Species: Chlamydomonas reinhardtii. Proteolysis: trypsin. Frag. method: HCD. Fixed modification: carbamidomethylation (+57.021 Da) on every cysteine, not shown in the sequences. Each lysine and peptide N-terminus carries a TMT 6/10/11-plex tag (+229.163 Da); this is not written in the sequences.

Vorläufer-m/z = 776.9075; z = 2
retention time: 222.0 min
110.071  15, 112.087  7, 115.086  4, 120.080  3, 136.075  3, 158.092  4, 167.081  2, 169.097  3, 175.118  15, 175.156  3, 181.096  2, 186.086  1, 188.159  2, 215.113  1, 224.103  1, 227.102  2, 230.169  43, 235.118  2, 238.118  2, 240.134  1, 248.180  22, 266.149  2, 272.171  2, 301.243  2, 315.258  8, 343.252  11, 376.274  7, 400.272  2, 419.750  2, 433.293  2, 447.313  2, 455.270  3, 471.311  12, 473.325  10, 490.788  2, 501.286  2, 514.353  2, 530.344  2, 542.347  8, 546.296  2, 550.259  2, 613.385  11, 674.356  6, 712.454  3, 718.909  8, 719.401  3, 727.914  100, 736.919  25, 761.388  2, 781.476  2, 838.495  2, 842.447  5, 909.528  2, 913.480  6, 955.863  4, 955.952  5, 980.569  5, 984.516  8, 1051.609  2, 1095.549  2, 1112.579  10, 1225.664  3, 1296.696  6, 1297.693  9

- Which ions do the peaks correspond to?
  y1 (175.118); y5 (546.296); y7 (674.356); b1 (343.252); b2 (471.311); b3 (542.347); b4 (613.385); b5 (712.454); y1-NH3 (158.092); y9-H3PO4 (842.447); y10-H3PO4 (913.480); y11-H3PO4 (984.516); y12-H3PO4 (1112.579); b6-H3PO4 (781.476); b7-H3PO4 (838.495); b8-H3PO4 (909.528); b9-H3PO4 (980.569); b10-H3PO4 (1051.609); a1 (315.258); a3 (514.353); precursor-H3PO4^2+ (727.914); imm R-NH3 (112.087); tag ion (230.169)

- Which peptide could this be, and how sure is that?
  LQAAVS(ph)GAAAQTR
Conf.: 99%

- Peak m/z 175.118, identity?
  The annotation at m/z 175.118 is y1, which stands for the last residue (R), charge 1+.

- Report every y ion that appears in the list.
  y1, y5 and y7.

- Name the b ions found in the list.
  b1, b2, b3, b4 and b5.